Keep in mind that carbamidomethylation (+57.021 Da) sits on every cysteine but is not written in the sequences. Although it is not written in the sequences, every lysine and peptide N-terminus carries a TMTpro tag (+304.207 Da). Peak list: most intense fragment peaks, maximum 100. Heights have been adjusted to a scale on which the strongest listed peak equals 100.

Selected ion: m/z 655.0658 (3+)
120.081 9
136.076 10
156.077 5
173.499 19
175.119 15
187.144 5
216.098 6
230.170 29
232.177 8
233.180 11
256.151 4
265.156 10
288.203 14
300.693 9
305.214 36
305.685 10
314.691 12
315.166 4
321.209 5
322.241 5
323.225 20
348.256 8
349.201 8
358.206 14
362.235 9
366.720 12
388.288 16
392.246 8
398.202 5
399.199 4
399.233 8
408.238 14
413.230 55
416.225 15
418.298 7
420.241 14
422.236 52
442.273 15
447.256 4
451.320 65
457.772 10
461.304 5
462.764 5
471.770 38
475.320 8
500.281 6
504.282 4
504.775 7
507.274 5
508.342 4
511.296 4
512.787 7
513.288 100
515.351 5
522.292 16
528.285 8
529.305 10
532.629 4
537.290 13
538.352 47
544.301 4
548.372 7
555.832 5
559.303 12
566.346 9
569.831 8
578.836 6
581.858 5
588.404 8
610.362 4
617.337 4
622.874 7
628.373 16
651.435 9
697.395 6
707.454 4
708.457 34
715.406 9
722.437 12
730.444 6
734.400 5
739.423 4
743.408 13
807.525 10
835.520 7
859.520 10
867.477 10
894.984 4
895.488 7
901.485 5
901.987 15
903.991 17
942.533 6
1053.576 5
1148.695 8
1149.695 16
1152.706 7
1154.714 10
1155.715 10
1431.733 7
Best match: HSVSQVTLVGISK - 99%
Mods: only the fixed ones
Explained intensity: 50%
Bonds covered: 12 of 12
Order not shown by the fragments: none
Annotation: 216.098 int. SQ | 256.151 b2-H2O++ | 265.156 b2++ | 305.214 intact tag | 305.685 b3-H2O++ | 314.691 b3++ | 315.166 int. VSQ | 349.201 b4-H2O++ | 358.206 b4++ | 413.230 b5-H2O++ | 422.236 b5++ | 442.273 b1+ | 451.320 y1+ | 462.764 b6-H2O++ | 471.770 b6++ | 511.296 b2-H2O+ | 513.288 b7-H2O++ | 522.292 b7++ | 529.305 b2+ | 538.352 y2+ | 569.831 b8-H2O++ | 578.836 b8++ | 610.362 b3-H2O+ | 628.373 b3+ | 651.435 y3+ | 697.395 b4-H2O+ | 708.457 y4+ | 715.406 b4+ | 807.525 y5+ | 942.533 b6+

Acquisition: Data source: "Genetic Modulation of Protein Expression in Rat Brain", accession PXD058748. Organism(s): Rattus norvegicus. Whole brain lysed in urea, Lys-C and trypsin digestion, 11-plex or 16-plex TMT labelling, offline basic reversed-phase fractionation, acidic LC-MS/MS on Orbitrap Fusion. Conditions of this sample: material: whole brain. The digesting enzyme was trypsin. Acquisition: HCD on Orbitrap Fusion.